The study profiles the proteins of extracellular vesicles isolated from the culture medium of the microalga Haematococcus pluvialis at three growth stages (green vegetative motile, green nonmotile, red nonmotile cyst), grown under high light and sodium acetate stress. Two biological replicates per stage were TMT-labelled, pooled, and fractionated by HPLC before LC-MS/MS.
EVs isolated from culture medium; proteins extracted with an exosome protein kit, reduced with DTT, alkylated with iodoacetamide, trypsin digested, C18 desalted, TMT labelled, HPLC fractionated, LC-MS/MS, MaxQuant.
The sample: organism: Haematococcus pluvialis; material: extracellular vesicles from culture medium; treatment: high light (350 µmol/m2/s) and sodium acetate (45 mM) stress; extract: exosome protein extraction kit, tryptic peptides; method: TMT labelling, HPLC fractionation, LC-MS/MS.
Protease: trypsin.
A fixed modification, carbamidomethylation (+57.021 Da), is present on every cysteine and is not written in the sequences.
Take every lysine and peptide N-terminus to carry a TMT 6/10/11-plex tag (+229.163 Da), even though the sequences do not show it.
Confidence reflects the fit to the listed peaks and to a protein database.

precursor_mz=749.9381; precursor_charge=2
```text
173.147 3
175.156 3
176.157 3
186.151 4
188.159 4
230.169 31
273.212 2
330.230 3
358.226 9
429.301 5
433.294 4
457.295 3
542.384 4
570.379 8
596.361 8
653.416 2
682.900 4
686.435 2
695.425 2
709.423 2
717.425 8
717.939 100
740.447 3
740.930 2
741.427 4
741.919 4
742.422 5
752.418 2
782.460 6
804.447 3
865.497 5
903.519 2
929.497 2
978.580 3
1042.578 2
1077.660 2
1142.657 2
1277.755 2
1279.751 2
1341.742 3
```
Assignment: QVLM[Oxidation]SVYGK
Confidence in the match: 0.99
Modifications: oxidation on M4
Calculated mass: 1497.8631 Da
Intensity explained: 82%
Bonds covered: 7 of 8
Order not shown by the fragments: G8-K9
Assigned peaks: 230.169 -> intact tag, 330.230 -> a1, 358.226 -> b1, 429.301 -> a2, 433.294 -> y2, 457.295 -> b2, 542.384 -> a3, 570.379 -> b3, 596.361 -> y3, 653.416 -> b4-CH4SO, 695.425 -> y4, 717.425 -> b4, 717.939 -> prec-CH4SO²⁺, 740.447 -> b5-CH4SO, 740.930 -> prec-H2O²⁺, 741.427 -> prec-NH3²⁺, 782.460 -> y5, 804.447 -> b5, 865.497 -> y6-CH4SO, 903.519 -> b6, 929.497 -> y6, 978.580 -> y7-CH4SO, 1042.578 -> y7